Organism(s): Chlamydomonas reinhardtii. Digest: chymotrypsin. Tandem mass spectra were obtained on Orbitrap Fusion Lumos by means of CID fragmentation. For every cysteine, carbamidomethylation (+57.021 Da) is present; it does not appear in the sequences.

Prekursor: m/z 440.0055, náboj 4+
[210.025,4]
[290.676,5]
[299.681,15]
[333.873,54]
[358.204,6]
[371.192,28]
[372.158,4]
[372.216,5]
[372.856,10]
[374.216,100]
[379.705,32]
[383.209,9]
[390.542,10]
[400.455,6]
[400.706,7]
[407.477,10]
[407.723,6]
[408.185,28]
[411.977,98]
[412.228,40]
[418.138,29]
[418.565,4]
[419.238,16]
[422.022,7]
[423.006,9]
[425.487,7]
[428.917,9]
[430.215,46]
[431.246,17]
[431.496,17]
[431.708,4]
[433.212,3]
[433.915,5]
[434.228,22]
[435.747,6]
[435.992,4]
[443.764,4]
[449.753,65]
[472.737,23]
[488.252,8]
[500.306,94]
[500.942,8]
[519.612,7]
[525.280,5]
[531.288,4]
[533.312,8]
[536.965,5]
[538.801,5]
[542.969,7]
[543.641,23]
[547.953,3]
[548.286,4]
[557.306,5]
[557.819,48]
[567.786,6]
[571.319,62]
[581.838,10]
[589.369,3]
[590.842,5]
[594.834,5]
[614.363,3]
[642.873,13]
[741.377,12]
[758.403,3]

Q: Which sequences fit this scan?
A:
1. KKSEGIDLRKDRQAL: 99%

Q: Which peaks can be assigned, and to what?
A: 443.764 y7(2+); 500.306 y8(2+); 333.873 y8(3+); 557.819 y9(2+); 372.216 y9(3+); 614.363 y10(2+); 642.873 y11(2+); 428.917 y11(3+); 500.942 y13(3+); 543.641 y14(3+); 758.403 b7; 379.705 b7(2+); 741.377 b7-NH3; 371.192 b7-NH3(2+); 435.747 parent-NH3(4+)

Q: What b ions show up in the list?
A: b7.